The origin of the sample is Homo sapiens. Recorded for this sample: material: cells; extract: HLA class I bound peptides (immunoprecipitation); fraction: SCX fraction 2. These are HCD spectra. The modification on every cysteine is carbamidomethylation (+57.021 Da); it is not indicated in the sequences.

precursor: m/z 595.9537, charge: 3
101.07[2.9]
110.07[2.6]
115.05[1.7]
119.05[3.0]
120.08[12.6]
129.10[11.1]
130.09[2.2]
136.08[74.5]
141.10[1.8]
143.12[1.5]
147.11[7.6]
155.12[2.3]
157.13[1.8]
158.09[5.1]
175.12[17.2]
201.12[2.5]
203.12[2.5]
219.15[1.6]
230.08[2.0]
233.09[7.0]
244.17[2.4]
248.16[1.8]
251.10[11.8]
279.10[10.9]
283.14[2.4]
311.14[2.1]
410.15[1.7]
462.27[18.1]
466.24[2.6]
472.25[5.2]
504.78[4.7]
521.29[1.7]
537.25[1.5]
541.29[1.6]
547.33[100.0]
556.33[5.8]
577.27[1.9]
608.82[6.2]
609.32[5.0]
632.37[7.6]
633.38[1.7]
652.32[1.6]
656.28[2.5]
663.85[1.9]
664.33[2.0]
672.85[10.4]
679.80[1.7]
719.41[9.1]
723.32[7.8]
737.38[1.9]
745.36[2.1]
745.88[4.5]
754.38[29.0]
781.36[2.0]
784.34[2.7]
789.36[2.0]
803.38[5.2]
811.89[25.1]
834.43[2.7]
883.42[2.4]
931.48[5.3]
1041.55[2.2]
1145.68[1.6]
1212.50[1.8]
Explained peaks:
ion	m/z
y1 +R	175.12
y4 +SSI	462.27
y6 +GI	632.37
y7 +S	719.41
y8 +D	834.43
y9 +P	931.48
y9²⁺	466.24
y11²⁺ +RQ[Deamidated]	608.82
y12²⁺ +Q	672.85
y13²⁺ +Y	754.38
y14²⁺ +D	811.89
b2 +YD	279.10
y1-NH3	158.09
y12-H2O²⁺	663.85
y12-NH3²⁺	664.33
y13-NH3²⁺	745.88
y14-NH3²⁺	803.38
a2	251.10
IS internal	201.12
YQRQ[Deamidated] internal	577.27
imm Q	101.07
imm Y	136.08
Proposed peptides:
1) YDYQRQ[Deamidated]PDSGISSIR (prob. 0.85)
2) YDYQ[Deamidated]RQPDSGISSIR (prob. 0.15)
The peaks do not settle the modification site.
Modifications: deamidation on Q6 | Molecular formula: C76H116N22O28 | Calculated mass: 1784.8329 Da | Species: Homo sapiens | Stretches of unproven order: R5-Q6, G10-I11, S12-I14